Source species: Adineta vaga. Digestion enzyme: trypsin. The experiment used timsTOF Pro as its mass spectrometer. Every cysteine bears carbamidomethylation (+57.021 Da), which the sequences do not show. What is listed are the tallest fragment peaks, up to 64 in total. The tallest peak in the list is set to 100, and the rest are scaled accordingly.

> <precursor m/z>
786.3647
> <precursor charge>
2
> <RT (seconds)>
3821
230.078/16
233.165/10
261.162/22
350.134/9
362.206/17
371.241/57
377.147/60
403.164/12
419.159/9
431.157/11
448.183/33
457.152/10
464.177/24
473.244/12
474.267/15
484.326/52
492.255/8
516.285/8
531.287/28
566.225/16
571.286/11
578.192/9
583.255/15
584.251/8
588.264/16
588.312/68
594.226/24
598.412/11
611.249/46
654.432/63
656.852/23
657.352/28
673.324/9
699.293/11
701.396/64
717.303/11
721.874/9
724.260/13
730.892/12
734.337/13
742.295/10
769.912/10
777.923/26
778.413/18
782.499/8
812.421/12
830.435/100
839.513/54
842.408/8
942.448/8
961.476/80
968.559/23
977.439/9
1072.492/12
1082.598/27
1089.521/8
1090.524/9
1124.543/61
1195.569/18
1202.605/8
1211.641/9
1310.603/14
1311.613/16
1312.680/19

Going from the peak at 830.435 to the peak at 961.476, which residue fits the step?
Gap of 131.041 observed, consistent with residue mass 131.040 for methionine (M).

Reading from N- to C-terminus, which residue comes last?
Arginine, R.

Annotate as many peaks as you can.
int. ND	230.078
int. DAY	350.134
b(3)+	377.147
b(4)-NH3+	431.157
b(4)+	448.183
int. NDAY	464.177
y(4)+	474.267
y(5)+	531.287
y(6)-NH3+	571.286
a(5)+	583.255
y(6)+	588.312
b(5)-NH3+	594.226
b(5)+	611.249
y(7)+	701.396
b(6)+	742.295
y(8)-H2O+	812.421
y(8)+	830.435
y(9)+	961.476
y(10)+	1124.543
y(11)+	1195.569
y(12)+	1310.603
y(12)+ 13C	1311.613

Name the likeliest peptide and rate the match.
FNDAYMELGGLGER
Estimated probability: 99%
Other contenders: n/a
Apparently also in the isolation window: LFTENEGQGLLPVR/2 at m/z 786.92, with b(2)+ 261.162, b(3)+ 362.206, y(3)+ 371.241, y(4)+ 484.326, y(6)+ 654.432, b(6)+ 734.337, y(8)+ 839.513, y(9)+ 968.559, y(10)+ 1082.598, b(10)+ 1089.521, b(11)+ 1202.605, y(11)+ 1211.641, y(12)+ 1312.680